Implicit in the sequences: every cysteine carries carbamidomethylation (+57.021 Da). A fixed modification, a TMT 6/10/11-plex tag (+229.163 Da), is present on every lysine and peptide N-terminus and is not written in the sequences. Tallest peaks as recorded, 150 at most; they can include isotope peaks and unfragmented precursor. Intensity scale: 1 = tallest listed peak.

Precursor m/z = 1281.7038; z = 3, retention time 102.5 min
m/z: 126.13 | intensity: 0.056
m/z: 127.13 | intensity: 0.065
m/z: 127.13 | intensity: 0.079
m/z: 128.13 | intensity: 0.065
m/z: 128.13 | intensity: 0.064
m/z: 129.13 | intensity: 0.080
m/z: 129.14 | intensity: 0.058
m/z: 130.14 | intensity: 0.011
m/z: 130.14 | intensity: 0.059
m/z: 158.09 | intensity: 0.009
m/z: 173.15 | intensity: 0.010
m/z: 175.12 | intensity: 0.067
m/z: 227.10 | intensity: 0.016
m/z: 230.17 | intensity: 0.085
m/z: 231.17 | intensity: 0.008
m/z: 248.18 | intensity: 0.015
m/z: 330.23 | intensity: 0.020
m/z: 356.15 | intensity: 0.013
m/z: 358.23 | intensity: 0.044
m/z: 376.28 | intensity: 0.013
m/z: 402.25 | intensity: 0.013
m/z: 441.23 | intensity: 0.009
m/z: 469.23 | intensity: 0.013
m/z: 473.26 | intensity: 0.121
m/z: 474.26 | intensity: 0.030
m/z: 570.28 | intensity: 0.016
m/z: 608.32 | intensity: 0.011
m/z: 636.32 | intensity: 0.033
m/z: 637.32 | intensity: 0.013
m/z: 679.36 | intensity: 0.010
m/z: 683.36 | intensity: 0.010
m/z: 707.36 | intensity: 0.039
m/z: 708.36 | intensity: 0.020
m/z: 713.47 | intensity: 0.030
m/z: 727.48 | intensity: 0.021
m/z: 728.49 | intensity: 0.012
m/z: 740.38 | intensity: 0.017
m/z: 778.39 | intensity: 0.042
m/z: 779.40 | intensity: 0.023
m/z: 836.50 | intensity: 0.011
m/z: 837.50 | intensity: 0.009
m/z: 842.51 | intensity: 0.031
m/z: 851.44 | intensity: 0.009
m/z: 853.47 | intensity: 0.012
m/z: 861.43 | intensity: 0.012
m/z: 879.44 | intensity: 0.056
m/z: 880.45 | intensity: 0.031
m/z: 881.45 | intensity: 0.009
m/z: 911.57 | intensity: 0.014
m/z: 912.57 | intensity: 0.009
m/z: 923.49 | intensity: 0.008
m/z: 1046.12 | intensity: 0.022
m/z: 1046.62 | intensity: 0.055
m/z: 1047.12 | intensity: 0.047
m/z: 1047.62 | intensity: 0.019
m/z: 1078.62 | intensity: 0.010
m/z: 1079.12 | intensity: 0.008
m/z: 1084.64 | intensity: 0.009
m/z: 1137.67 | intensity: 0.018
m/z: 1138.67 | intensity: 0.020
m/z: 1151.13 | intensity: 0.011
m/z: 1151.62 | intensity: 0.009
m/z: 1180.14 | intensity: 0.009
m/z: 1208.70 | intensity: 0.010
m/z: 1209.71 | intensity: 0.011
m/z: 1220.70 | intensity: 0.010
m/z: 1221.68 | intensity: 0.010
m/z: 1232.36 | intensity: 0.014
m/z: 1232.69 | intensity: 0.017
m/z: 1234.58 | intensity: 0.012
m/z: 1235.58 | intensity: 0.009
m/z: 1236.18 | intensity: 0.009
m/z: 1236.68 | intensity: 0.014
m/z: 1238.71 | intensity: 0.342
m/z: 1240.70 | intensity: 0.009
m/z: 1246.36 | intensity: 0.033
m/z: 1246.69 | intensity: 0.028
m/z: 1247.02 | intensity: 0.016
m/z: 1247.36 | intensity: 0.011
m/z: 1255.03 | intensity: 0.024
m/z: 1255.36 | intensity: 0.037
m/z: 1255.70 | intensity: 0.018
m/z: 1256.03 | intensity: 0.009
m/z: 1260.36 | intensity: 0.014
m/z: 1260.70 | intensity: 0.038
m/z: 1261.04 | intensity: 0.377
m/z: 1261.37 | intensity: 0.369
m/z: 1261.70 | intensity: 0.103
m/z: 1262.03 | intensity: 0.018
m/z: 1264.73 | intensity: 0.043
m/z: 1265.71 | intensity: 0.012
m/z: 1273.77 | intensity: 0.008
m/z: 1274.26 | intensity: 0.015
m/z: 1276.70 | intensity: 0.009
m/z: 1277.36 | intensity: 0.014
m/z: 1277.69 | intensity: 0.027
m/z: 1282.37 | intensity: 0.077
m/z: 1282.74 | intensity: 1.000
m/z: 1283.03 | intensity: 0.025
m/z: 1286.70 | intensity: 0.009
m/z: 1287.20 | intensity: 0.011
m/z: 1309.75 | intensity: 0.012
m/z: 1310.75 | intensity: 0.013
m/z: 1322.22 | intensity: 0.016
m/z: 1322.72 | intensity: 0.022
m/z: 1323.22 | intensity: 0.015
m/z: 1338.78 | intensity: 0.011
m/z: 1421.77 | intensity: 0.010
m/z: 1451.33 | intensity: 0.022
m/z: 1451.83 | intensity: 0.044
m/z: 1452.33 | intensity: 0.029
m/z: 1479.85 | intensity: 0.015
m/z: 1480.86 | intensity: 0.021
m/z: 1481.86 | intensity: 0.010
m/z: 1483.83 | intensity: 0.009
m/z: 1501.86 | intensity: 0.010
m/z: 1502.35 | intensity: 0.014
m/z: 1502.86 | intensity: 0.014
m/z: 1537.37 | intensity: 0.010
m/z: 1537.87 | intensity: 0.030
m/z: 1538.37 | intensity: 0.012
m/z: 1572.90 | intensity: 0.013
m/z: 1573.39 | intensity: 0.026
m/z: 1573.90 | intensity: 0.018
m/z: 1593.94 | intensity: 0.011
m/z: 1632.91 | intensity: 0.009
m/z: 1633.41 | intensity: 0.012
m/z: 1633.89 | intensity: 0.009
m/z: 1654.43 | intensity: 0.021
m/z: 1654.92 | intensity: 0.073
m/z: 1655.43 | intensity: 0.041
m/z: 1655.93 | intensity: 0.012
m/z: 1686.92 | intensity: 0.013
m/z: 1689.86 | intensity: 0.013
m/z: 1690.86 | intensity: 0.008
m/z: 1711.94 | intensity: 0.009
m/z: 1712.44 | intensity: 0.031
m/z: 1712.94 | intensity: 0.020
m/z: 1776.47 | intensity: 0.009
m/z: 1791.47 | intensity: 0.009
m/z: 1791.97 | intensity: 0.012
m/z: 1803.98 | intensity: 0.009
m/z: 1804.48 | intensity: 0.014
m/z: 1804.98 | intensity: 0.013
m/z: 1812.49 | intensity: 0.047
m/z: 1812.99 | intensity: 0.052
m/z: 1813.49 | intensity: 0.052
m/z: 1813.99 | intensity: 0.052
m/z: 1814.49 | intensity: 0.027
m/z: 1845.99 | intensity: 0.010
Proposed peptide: QDYAATPEELLLDRTQLLGLTAPEM[Oxidation]TVLIGGLR, almost certain, 99%
Modifications: oxidation on M25 | Calculated monoisotopic mass: 3842.0702 Da | Cleavages seen: 10 of 32 | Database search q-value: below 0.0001 | Taxon: Synechococcus elongatus | Order not shown by the fragments: P7-E9, L10-T26, V27-I29, G30-L32
Annotated peaks: 126.13 reporter | 127.13 reporter | 127.13 reporter | 128.13 reporter | 128.13 reporter | 129.13 reporter | 129.14 reporter | 130.14 reporter | 130.14 reporter | 158.09 y1-NH3 | 175.12 y1 | 230.17 intact tag | 231.17 intact tag 13C | 330.23 a1 | 356.15 internal-PEE | 358.23 b1 | 402.25 y4 | 469.23 internal-PEEL | 473.26 b2 | 474.26 b2 13C | 608.32 a3 | 636.32 b3 | 637.32 b3 13C | 679.36 a4 | 707.36 b4 | 708.36 b4 13C | 727.48 y7 | 728.49 y7 13C | 778.39 b5 | 779.40 b5 13C | 851.44 a6 | 861.43 b6-H2O | 879.44 b6 | 880.45 b6 13C | 881.45 b6 13C2 | 911.57 y9-CH4SO | 912.57 y9-CH4SO 13C | 1137.67 y11-CH4SO | 1138.67 y11-CH4SO 13C | 1208.70 y12-CH4SO | 1209.71 y12-CH4SO 13C | 1234.58 b9 | 1235.58 b9 13C | 1260.36 parent-CH4SO(3+) | 1260.70 parent-CH4SO(3+) 13C | 1309.75 y13-CH4SO | 1310.75 y13-CH4SO 13C | 1479.85 y15-CH4SO | 1480.86 y15-CH4SO 13C | 1481.86 y15-CH4SO 13C2

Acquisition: Sample: Synechococcus elongatus PCC 7942 = FACHB-805. Sample conditions: strain: PCC 7942; method: TMT labelling, nanoLC-MS/MS Q Exactive HF-X, HCD DDA; mixed conditions: uninduced, 2 h induced, 4 h induced degron system (3 replicates each). Digestion of the proteins employed trypsin.